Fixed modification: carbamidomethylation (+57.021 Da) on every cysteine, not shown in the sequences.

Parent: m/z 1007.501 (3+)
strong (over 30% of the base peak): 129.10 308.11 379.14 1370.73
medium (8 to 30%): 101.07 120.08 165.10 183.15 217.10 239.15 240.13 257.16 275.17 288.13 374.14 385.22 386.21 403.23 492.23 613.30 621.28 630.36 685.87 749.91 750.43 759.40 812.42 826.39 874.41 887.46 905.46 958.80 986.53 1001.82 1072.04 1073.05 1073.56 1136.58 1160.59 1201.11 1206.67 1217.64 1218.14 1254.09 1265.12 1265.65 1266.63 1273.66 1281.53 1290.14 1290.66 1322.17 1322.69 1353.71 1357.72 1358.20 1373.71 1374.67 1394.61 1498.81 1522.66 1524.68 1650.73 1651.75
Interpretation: FCALEEKCENIQKPLSSVQENIQQK
P(correct): 0.99
Alternatives: none found
Modified residues: only the fixed ones | Formula: C128H210N36O44S2 | Calculated mass: 3019.4743 Da | Matched intensity: 57% | Backbone bonds with an ion: 18 of 24 | Protein: Kinesin-like protein KIF11 (KIF11, P52732) | Location: 733-757 | Protein's organism: Homo sapiens
Fragment ions:
| m/z | ion |
|---|---|
| 275.17 | y_2 |
| 403.23 | y_3 |
| 630.36 | y_5 |
| 759.40 | y_6 |
| 887.46 | y_7 |
| 986.53 | y_8 |
| 1073.56 | y_9 |
| 1160.59 | y_10 |
| 1273.66 | y_11 |
| 1370.73 | y_12 |
| 685.87 | y_12++ |
| 1498.81 | y_13 |
| 749.91 | y_13++ |
| 1072.04 | y_18++ |
| 1265.12 | y_21++ |
| 308.11 | b_2 |
| 379.14 | b_3 |
| 492.23 | b_4 |
| 621.28 | b_5 |
| 1281.53 | b_10 |
| 1394.61 | b_11 |
| 1522.66 | b_12 |
| 874.41 | b_14++ |
| 129.10 | y_1-H2O |
| 257.16 | y_2-H2O |
| 385.22 | y_3-H2O |
| 386.21 | y_3-NH3 |
| 1353.71 | y_12-NH3 |
| 1001.82 | p-NH3+++ |
| 101.07 | imm(Q) |
| 120.08 | imm(F) |

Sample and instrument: Species of origin: Homo sapiens. The sample: extract: whole proteome; method: triplex SILAC (light/medium/heavy), basic reversed-phase fractionation, Q Exactive; silac mix: light DMSO, medium lenalidomide 1 uM, heavy lenalidomide 10 uM; fraction: 07. Enzyme: trypsin. The peptide ions were fragmented by HCD.